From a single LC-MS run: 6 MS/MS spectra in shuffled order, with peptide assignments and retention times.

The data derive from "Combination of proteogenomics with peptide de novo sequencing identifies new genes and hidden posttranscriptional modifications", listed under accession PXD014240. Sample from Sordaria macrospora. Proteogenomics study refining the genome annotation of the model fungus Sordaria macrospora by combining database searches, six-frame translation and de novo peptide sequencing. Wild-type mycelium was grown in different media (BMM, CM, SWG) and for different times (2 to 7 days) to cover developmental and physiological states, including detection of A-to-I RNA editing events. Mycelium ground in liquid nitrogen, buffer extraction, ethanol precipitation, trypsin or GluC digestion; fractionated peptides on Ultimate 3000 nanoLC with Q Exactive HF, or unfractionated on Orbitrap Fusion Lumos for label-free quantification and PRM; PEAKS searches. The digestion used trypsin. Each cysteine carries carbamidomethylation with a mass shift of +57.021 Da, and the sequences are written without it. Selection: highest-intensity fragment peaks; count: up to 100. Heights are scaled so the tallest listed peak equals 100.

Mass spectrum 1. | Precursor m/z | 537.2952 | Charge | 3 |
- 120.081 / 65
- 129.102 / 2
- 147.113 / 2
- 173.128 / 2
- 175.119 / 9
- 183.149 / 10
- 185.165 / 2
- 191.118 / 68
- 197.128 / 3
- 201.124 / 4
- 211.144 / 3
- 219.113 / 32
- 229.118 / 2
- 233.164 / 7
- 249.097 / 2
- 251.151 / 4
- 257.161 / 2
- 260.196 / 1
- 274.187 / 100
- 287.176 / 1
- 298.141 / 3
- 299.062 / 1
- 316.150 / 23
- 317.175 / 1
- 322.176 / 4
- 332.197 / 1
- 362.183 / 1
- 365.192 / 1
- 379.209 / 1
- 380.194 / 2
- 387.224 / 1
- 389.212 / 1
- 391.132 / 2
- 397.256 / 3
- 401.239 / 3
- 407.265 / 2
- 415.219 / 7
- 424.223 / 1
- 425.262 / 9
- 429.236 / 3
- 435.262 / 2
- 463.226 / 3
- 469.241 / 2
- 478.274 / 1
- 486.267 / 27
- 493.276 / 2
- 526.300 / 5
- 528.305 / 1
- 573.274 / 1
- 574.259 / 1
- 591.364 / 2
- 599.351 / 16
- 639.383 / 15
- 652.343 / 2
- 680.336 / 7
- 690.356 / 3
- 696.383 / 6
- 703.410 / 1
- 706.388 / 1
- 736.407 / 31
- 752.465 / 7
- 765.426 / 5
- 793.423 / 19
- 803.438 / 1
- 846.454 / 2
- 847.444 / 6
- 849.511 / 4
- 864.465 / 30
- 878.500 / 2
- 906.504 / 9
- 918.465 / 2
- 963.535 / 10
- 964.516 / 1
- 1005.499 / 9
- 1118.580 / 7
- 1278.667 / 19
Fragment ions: {"120.081": "imm(F)", "173.128": "int IS-CO", "175.119": "y(1)", "183.149": "int LP-CO", "191.118": "a(2)", "201.124": "int IS", "211.144": "int LP", "219.113": "b(2)", "229.118": "int DL", "251.151": "int HL", "257.161": "y(2)-NH3", "274.187": "y(2)", "298.141": "int ISD-H2O", "316.150": "int ISD", "332.197": "b(3)", "365.192": "int VQH", "379.209": "int QHL", "389.212": "y(3)", "415.219": "int SDLV", "424.223": "y(7)-NH3++", "429.236": "int ISDL", "463.226": "int HLPD", "469.241": "y(4)-NH3", "478.274": "int LVQH", "486.267": "y(4)", "599.351": "y(5)", "696.383": "y(12)++", "736.407": "y(6)", "846.454": "y(7)-H2O", "847.444": "y(7)-NH3", "864.465": "y(7)", "963.535": "y(8)", "1278.667": "y(11)"}
Ranked matches:
- AFISDLVQHLPDVR (confidence 0.99)
Recorded at 72.3 min

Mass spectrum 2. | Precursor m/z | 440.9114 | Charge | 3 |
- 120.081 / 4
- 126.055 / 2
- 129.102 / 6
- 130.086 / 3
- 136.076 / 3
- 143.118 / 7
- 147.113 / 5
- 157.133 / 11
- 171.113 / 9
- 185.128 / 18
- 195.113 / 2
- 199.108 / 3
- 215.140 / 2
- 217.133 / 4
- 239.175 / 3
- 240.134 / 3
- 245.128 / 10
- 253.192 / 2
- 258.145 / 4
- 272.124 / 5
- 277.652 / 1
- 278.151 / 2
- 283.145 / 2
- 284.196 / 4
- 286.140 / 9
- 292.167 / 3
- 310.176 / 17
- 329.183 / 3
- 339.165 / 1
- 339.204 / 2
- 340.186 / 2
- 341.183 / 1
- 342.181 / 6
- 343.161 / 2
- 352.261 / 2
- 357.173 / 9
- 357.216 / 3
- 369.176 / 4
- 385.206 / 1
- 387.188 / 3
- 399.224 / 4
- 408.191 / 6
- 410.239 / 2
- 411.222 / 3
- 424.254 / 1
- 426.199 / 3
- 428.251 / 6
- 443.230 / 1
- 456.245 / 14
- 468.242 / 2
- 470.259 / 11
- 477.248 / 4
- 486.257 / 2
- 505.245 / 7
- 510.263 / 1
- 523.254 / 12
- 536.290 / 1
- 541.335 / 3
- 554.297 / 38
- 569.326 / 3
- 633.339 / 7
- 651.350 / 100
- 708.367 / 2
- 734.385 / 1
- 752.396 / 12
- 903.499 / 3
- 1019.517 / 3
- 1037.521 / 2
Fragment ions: {"120.081": "imm(F)", "129.102": "y(1)-H2O", "130.086": "y(1)-NH3", "136.076": "imm(Y)", "143.118": "int AV-CO", "147.113": "y(1)", "157.133": "a(2)", "171.113": "int AV", "185.128": "b(2)", "195.113": "int PP", "199.108": "int TP", "215.140": "int IT", "217.133": "int PF-CO", "245.128": "int PF", "272.124": "int VN(deam)G", "277.652": "y(4)++", "284.196": "b(3)", "286.140": "int AVN(deam)", "292.167": "y(2)-H2O", "310.176": "y(2)", "342.181": "int PPF", "343.161": "int AVN(deam)G", "385.206": "int VN(deam)GI", "387.188": "int N(deam)GIT", "399.224": "b(4)", "408.191": "int PFY", "428.251": "a(5)", "443.230": "int TPPF", "456.245": "b(5)", "505.245": "int PPFY", "510.263": "y(9)-H2O++", "541.335": "a(6)", "554.297": "y(4)", "569.326": "b(6)", "651.350": "y(5)", "734.385": "y(6)-H2O", "752.396": "y(6)", "1019.517": "y(9)-H2O", "1037.521": "y(9)"}
Ranked matches:
- IAVN(deam)GITPPFYK (confidence 0.99)
Recorded at 62.9 min

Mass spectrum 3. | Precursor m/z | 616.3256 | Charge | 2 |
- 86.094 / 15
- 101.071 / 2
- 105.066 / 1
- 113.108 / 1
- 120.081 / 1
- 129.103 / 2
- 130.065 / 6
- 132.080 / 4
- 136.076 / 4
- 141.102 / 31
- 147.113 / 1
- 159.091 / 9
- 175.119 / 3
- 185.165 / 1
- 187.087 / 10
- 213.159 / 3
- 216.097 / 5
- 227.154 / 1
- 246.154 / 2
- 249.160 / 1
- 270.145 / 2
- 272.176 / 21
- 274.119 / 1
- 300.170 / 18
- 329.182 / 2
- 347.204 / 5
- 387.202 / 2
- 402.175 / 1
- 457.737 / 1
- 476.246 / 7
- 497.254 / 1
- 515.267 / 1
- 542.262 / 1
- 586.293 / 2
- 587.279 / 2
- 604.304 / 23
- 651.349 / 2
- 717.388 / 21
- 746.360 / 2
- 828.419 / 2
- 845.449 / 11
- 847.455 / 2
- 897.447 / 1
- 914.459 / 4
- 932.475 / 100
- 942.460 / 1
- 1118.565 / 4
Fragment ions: {"86.094": "imm(L/I)", "101.071": "imm(Q)", "159.091": "imm(W)", "175.119": "y(1)", "216.097": "int SQ", "246.154": "y(2)", "272.176": "a(2)", "274.119": "int WS", "300.170": "b(2)", "329.182": "int SQI", "347.204": "y(3)", "387.202": "b(3)", "402.175": "int WSQ", "457.737": "y(8)-H2O++", "476.246": "y(4)", "497.254": "b(4)-H2O", "586.293": "y(5)-H2O", "587.279": "y(5)-NH3", "604.304": "y(5)", "717.388": "y(6)", "828.419": "y(7)-NH3", "845.449": "y(7)", "932.475": "y(8)", "1118.565": "y(9)"}
Ranked matches:
- LWSQIQETAR (confidence 0.99)
Recorded at 35.7 min

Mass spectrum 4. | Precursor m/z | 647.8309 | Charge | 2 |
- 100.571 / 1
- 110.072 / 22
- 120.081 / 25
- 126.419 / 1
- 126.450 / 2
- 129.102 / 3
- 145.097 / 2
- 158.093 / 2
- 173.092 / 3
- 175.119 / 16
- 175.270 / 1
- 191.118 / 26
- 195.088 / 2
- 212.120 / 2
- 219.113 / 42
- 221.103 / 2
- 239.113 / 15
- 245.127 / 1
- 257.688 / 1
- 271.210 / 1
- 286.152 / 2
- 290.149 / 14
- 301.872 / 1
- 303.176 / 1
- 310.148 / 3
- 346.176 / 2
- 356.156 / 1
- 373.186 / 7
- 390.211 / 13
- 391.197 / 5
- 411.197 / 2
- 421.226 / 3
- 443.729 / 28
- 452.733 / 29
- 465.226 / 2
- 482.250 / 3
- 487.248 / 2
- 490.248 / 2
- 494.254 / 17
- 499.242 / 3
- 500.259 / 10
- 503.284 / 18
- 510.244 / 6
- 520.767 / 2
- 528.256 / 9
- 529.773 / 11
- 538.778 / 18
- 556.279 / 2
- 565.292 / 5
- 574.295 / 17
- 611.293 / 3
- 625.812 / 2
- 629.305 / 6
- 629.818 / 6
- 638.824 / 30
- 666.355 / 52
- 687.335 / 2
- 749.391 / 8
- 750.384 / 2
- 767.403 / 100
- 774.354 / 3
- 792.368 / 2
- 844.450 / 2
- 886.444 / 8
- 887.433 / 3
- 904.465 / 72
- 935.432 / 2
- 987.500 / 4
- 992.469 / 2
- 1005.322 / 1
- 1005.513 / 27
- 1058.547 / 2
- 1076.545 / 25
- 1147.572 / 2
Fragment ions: {"110.072": "imm(H)", "120.081": "imm(F)", "145.097": "int AT-CO", "158.093": "y(1)-NH3", "173.092": "int AT", "175.119": "y(1)", "191.118": "a(2)", "219.113": "b(2)", "221.103": "int TH-H2O", "239.113": "int TH", "286.152": "y(2)-NH3", "290.149": "b(3)", "303.176": "y(2)", "310.148": "int ATH", "373.186": "b(4)-H2O", "390.211": "y(3)", "391.197": "b(4)", "411.197": "int ATHT", "443.729": "y(7)-H2O++", "452.733": "y(7)++", "494.254": "y(8)-H2O++", "500.259": "a(5)", "510.244": "b(5)-H2O", "528.256": "b(5)", "529.773": "y(9)-H2O++", "538.778": "y(9)++", "565.292": "y(10)-H2O++", "574.295": "y(10)++", "611.293": "b(6)-H2O", "629.305": "b(6)", "638.824": "precursor-H2O++", "666.355": "y(5)", "749.391": "y(6)-H2O", "750.384": "y(6)-NH3", "767.403": "y(6)", "774.354": "b(7)-H2O", "792.368": "b(7)", "886.444": "y(7)-H2O", "887.433": "b(8)-H2O", "904.465": "y(7)", "987.500": "y(8)-H2O", "992.469": "b(9)", "1005.513": "y(8)", "1058.547": "y(9)-H2O", "1076.545": "y(9)", "1147.572": "y(10)"}
Ranked matches:
- FAATHTYLSQR (confidence 0.99)
Recorded at 17.5 min

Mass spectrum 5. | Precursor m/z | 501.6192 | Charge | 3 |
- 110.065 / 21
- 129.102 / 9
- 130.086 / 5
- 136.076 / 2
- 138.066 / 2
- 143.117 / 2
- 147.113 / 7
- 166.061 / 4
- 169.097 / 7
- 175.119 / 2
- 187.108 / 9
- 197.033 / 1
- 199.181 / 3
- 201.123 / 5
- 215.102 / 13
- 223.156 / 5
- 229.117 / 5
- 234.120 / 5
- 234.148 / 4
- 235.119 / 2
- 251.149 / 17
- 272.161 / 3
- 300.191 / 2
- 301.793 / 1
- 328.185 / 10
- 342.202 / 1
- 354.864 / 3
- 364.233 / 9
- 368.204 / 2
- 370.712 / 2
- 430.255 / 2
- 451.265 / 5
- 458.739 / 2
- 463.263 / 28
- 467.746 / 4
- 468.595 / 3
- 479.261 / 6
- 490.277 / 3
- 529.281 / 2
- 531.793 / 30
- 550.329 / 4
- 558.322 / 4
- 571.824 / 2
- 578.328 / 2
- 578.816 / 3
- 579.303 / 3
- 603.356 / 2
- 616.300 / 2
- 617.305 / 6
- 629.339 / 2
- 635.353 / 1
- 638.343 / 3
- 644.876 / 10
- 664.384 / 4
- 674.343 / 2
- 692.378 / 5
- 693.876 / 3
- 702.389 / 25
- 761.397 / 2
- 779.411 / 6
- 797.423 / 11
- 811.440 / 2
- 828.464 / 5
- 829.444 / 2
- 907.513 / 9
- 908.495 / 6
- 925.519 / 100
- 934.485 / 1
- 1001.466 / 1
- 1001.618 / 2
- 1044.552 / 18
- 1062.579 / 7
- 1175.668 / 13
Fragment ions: {"129.102": "y(1)-H2O", "130.086": "y(1)-NH3", "147.113": "y(1)", "187.108": "a(2)", "201.123": "int IS", "215.102": "b(2)", "223.156": "int LH-CO", "229.117": "int DI", "235.119": "int HP", "251.149": "int LH", "300.191": "a(3)", "328.185": "b(3)", "342.202": "int DIL", "364.233": "int ILH", "368.204": "int PNR", "430.255": "y(11)+++", "463.263": "y(8)++", "468.595": "y(12)+++", "479.261": "int DILH", "531.793": "y(9)++", "550.329": "a(5)", "558.322": "y(5)", "578.328": "b(5)", "578.816": "b(10)++", "635.353": "b(11)++", "644.876": "y(11)++", "692.378": "int PNRPNI", "693.876": "y(12)-NH3++", "702.389": "y(12)++", "811.440": "y(7)-NH3", "828.464": "y(7)", "907.513": "y(8)-H2O", "908.495": "y(8)-NH3", "925.519": "y(8)", "1062.579": "y(9)", "1175.668": "y(10)"}
Ranked matches:
- VDILHPNRPNISK (confidence 0.99)
Recorded at 25.9 min

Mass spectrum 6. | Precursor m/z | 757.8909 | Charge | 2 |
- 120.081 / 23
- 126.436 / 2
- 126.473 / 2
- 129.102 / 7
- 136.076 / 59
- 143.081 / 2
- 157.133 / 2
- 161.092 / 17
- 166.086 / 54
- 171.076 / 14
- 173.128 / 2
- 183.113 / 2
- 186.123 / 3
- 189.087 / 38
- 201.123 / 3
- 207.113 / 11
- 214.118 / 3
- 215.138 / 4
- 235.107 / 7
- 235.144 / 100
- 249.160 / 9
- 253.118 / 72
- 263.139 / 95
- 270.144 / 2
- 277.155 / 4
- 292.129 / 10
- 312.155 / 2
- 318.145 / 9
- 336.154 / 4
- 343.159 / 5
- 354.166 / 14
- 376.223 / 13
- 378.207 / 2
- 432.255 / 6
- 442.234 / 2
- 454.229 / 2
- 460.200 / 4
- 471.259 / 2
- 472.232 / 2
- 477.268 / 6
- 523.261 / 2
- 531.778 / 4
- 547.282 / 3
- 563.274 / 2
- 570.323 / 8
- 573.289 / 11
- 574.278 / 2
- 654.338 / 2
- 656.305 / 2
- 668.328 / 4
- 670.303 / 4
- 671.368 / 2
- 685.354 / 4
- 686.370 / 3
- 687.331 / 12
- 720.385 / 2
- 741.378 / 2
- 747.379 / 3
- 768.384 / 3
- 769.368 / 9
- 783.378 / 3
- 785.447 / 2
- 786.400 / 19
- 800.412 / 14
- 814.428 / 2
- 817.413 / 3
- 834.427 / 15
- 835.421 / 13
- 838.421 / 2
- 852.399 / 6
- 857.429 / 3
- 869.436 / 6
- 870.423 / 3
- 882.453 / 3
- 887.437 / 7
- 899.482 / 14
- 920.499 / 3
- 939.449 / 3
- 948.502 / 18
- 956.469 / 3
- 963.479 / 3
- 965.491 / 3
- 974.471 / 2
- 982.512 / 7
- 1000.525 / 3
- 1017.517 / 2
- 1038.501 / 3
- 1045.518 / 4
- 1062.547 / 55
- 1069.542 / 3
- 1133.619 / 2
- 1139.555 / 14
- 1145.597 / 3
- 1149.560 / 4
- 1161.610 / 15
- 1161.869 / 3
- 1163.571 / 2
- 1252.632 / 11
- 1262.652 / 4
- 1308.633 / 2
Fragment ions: {"120.081": "imm(F)", "136.076": "imm(Y)", "161.092": "int TS-CO", "166.086": "y(1)", "171.076": "int TS-H2O", "173.128": "int VT-CO", "183.113": "int VT-H2O", "186.123": "int NV-CO", "189.087": "int TS", "201.123": "int VT", "214.118": "int NV", "215.138": "int IT", "235.107": "y(2)-H2O", "235.144": "a(2)", "249.160": "int YI-CO", "253.118": "y(2)", "263.139": "b(2)", "277.155": "int YI", "336.154": "y(3)-H2O", "343.159": "int DLN", "354.166": "y(3)", "376.223": "b(3)", "460.200": "int TDKD", "477.268": "b(4)", "523.261": "b(9)-NH3++", "531.778": "b(9)++", "574.278": "b(5)-H2O", "720.385": "b(6)", "817.413": "b(7)-H2O", "835.421": "b(7)", "948.502": "b(8)", "1038.501": "y(9)", "1045.518": "b(9)-NH3", "1062.547": "b(9)", "1133.619": "a(10)", "1139.555": "y(10)", "1161.610": "b(10)", "1252.632": "y(11)", "1262.652": "b(11)"}
Ranked matches:
- VYITDKDLNVTSF (confidence 0.99)
Recorded at 63.5 min